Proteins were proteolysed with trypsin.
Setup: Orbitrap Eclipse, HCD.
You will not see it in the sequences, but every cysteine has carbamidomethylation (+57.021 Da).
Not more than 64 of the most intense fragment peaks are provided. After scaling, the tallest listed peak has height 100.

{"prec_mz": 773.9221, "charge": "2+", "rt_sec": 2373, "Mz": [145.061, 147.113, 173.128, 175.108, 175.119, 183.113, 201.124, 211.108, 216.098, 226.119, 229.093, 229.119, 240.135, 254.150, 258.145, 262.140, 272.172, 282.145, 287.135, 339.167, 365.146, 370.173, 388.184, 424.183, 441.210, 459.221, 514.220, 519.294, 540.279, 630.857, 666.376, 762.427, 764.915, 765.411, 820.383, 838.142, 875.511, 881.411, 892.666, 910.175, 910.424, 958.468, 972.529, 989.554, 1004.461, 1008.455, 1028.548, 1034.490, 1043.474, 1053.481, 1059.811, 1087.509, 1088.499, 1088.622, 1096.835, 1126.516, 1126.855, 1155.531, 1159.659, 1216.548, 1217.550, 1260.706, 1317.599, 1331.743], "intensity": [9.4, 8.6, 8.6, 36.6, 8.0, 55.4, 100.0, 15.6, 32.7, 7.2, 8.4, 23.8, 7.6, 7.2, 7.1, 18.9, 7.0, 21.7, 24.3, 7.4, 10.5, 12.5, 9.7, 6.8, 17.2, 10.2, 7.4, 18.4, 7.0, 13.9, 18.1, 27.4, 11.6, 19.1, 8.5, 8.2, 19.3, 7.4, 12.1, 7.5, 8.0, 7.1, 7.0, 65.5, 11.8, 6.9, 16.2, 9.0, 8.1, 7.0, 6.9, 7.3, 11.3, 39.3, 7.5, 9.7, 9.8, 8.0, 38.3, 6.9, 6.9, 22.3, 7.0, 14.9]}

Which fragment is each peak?
147.11 is y1, 519.29 is y4, 762.43 is y6, 875.51 is y7, 989.55 is y8, 1088.62 is y9, 1159.66 is y10, 1260.71 is y11, 630.86 is y11^2, 1331.74 is y12, 666.38 is y12^2, 216.10 is b2, 287.14 is b3, 388.18 is b4, 459.22 is b5, 1028.55 is b10, 258.15 is y2-NH3, 972.53 is y8-NH3, 370.17 is b4-H2O, 441.21 is b5-H2O, 540.28 is b6-H2O, 764.92 is prec-H2O^2, 765.41 is prec-NH3^2, 173.13 is internal-IS-CO, 183.11 is internal-IS-H2O, 201.12 is internal-IS

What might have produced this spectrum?
TNATAVNISRPFQK (near certain)

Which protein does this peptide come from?
La-related protein 4 isoform X2 (Larp4, A0A9J7JC52), residues 356 to 369; it is shared, with other genes numbering 1.